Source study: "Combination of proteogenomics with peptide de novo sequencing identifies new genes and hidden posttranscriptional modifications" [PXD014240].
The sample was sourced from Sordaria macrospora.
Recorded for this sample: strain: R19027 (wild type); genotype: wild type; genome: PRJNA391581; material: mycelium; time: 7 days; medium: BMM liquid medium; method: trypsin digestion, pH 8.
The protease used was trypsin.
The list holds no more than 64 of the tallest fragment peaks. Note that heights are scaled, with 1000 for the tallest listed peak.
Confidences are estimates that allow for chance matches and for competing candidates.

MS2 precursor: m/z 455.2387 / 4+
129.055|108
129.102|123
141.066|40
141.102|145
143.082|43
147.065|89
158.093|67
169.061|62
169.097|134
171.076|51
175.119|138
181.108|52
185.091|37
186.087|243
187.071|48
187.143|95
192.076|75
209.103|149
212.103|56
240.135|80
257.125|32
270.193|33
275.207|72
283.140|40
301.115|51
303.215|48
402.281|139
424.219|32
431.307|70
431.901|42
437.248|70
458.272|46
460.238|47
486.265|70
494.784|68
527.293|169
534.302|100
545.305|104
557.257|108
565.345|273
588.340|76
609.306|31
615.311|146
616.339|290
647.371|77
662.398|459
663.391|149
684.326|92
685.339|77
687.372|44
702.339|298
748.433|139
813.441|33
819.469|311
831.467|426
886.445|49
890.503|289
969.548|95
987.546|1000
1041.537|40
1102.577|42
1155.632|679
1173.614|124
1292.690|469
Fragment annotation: nothing assigned
Match: unassigned
Several fragments fit a peptide of similar m/z: TLRDESPYVRK (3+, m/z 455.25): y2 303.215 | y3 402.281 | b4 486.265 | y4 565.345 | b5 615.311 | y5 662.398 | b6 702.339